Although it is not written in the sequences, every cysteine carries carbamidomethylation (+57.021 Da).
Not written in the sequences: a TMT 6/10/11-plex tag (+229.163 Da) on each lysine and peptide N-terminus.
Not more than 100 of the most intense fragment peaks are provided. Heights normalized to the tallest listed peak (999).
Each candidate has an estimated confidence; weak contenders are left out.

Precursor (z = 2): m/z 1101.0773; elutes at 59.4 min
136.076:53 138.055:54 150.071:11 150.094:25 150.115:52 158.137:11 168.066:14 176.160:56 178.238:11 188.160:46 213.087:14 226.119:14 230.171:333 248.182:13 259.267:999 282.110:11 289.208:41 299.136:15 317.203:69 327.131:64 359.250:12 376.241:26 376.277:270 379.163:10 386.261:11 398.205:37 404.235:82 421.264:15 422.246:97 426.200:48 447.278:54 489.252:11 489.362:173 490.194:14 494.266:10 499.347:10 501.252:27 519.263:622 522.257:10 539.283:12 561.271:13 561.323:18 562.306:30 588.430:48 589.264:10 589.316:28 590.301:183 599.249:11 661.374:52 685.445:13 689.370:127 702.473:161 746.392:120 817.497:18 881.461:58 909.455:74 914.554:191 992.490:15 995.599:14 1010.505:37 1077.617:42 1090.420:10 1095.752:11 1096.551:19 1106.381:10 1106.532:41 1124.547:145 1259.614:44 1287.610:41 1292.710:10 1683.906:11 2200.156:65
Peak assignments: y1+ +K at 376.277, y2+ +I at 489.362, y3+ +V at 588.430, y4+ +N at 702.473, y5+ +D at 817.497, y6+ +P at 914.554, y7+ +Y at 1077.617, y9+ +TN at 1292.710, b1+ +S at 317.203, b2+ +S at 404.235, b3+ +N[+0.9840] at 519.263, b4+ +A at 590.301, b5+ +V at 689.370, b6+ +G at 746.392, b7+ +Y at 909.455, b8+ +T at 1010.505, b9+ +N at 1124.547, b10+ +Y at 1287.610, y1-NH3+ at 359.250, y4-NH3+ at 685.445, b3-H2O+ at 501.252, b8-H2O+ at 992.490, b9-H2O+ at 1106.532, a1+ at 289.208, a2+ at 376.241, a4+ at 562.306, a5+ at 661.374, a7+ at 881.461, a9+ at 1096.551, a10+ at 1259.614, int(PD) at 213.087, int(PDN) at 327.131, int(YTN) at 379.163, int(PDNV) at 426.200, int(NYPD) at 490.194, int(PDNVI) at 539.283, Y immonium at 136.076, tag ion at 230.171
Likeliest peptide: SSN[+0.9840]AVGYTNYPDNVIK (firm)
Mods: deamidation on N3 | Molecular formula: C92[13C]8H155N21[15N]2O32 | Intensity explained: 65% | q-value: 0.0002 | From protein: Pyruvate carboxylase (pyc, Q9KWU4) | Location: 616-631 | Precursor neutral mass: 2200.140 Da

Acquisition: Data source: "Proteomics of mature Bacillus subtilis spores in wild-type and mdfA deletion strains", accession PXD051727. Source species: Bacillus subtilis PY79. The peptides result from digestion with trypsin. Tandem mass spectra were obtained on Orbitrap Fusion.